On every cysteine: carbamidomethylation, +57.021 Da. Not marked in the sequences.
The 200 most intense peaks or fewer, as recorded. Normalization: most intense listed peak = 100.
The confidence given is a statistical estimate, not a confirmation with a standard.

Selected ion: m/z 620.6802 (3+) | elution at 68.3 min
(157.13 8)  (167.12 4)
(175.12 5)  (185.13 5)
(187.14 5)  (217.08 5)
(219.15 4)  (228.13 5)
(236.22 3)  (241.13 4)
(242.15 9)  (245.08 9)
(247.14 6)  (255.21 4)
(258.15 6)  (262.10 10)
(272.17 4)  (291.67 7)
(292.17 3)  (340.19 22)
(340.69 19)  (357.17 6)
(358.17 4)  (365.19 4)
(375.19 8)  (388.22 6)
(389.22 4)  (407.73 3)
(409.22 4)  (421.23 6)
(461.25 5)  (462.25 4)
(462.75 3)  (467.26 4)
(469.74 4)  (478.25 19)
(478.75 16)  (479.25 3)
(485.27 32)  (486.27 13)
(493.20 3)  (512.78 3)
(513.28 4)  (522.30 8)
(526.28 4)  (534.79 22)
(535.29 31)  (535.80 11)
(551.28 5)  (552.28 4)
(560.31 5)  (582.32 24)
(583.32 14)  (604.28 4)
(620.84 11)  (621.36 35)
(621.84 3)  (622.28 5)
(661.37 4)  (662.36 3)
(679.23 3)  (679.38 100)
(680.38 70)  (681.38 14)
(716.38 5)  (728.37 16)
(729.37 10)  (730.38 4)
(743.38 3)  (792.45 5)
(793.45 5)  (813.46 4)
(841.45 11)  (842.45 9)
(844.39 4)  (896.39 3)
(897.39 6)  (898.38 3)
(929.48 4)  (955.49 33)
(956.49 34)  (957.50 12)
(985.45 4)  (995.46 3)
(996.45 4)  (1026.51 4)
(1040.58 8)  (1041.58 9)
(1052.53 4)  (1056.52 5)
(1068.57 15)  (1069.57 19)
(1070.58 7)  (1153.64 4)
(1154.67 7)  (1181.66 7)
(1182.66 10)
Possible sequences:
1. TRPASTGGLNLLPPPPGSK (confidence 0.99)
Modified residues: none; Formula: C82H138N24O25; Monoisotopic mass: 1859.0265 Da; Precursor mass error: -4.1 ppm; Intensity explained: 66%; Neutral mass: 1859.019 Da; Order not fixed by the main ion series: T1-R2, P3-S5, T6-G8, P16-K19
Annotated peaks: 228.13 [LN internal]; 241.13 [b_2-NH3]; 258.15 [b_2]; 291.67 [y_6++]; 292.17 [y_6++ iso1]; 340.19 [y_7++]; 340.69 [y_7++ iso1]; 357.17 [PAST internal]; 388.22 [y_4]; 409.22 [b_4-NH3]; 421.23 [b_9++]; 467.26 [y_5-H2O]; 469.74 [b_10-NH3++]; 478.25 [b_10++]; 478.75 [b_10++ iso1]; 479.25 [b_10++ iso2]; 485.27 [y_5]; 486.27 [y_5 iso1]; 513.28 [b_5]; 526.28 [b_11-NH3++]; 534.79 [b_11++]; 582.32 [y_6]; 583.32 [y_6 iso1]; 661.37 [y_7-H2O]; 679.38 [y_7]; 680.38 [y_7 iso1]; 681.38 [y_7 iso2]; 728.37 [b_8]; 729.37 [b_8 iso1]; 792.45 [y_8]; 813.46 [a_9]; 841.45 [b_9]; 842.45 [b_9 iso1]; 955.49 [b_10]; 956.49 [b_10 iso1]; 957.50 [b_10 iso2]; 1040.58 [a_11]; 1041.58 [a_11 iso1]; 1068.57 [b_11]; 1069.57 [b_11 iso1]; 1070.58 [b_11 iso2]; 1181.66 [b_12]

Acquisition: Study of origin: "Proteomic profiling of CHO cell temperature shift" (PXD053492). Sample source (organism): Cricetulus griseus. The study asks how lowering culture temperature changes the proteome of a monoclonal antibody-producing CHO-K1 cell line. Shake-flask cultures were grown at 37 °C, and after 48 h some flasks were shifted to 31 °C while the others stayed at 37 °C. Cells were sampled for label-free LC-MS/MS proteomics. Conditions of this sample: strain: CHO-K1 (monoclonal antibody producing); material: cells; medium: SFM-II; treatment: temperature shift to 31 °C. Cleavage enzyme: trypsin. Spectra were recorded on Orbitrap Eclipse using HCD fragmentation.